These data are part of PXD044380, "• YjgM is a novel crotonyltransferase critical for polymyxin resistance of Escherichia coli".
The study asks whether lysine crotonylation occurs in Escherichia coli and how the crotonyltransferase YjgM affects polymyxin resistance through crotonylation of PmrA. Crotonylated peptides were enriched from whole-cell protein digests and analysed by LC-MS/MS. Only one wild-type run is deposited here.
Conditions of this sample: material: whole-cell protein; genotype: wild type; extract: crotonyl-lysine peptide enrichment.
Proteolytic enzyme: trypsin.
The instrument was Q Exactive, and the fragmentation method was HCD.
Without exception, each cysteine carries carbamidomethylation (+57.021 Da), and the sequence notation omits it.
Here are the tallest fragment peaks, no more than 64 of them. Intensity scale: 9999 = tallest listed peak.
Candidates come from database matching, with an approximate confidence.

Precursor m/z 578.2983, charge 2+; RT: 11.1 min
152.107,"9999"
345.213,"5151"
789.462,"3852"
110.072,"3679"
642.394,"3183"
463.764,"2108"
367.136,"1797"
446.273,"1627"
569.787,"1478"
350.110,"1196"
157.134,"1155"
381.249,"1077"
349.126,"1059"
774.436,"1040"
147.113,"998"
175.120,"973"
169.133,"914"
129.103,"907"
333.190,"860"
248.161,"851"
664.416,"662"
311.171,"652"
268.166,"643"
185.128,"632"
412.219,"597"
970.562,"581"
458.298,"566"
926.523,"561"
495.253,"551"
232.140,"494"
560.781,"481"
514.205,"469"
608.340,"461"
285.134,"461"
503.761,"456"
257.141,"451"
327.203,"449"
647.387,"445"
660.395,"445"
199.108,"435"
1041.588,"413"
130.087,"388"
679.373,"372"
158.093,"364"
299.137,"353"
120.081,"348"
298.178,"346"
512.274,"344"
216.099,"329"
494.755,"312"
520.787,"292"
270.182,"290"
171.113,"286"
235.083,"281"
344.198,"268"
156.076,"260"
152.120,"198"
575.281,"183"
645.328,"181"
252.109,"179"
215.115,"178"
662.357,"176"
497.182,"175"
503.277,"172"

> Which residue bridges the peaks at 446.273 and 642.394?
They sit 196.121 apart, and that matches lysine (K) with crotonylation (residue mass 196.121).

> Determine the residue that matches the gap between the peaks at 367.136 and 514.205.
The gap equals 147.069 and corresponds to phenylalanine (F), which has a residue mass of 147.068.

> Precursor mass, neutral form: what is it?
1154.582 Da [(m/z − 1.00728) × 2].

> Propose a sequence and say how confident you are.
DNHFK(+68.03)LTGR (prob. 0.90)

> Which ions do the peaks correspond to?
{"immonium H": 110.072, "immonium F": 120.081, "y1-NH3": 158.093, "y1": 175.120, "y2-NH3": 215.115, "y2": 232.140, "int NH": 252.109, "int HF-CO": 257.141, "int HF": 285.134, "y3": 333.190, "int FK(+68.03)": 344.198, "b3-H2O": 349.126, "b3-NH3": 350.110, "b3": 367.136, "y4": 446.273, "y7^2+": 463.764, "b4-NH3": 497.182, "y8-NH3^2+": 512.274, "b4": 514.205, "y8^2+": 520.787, "precursor-NH3^2+": 569.787, "y5": 642.394, "y6": 789.462, "y7": 926.523}

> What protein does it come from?
PhoH-like protein (ybeZ, P0A9K5), residues 44 to 52.

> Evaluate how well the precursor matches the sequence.
Using the theoretical m/z of 578.2989, one obtains an error of -1.0 ppm.

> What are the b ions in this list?
b3 and b4.

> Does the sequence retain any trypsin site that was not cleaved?
No missed cleavages.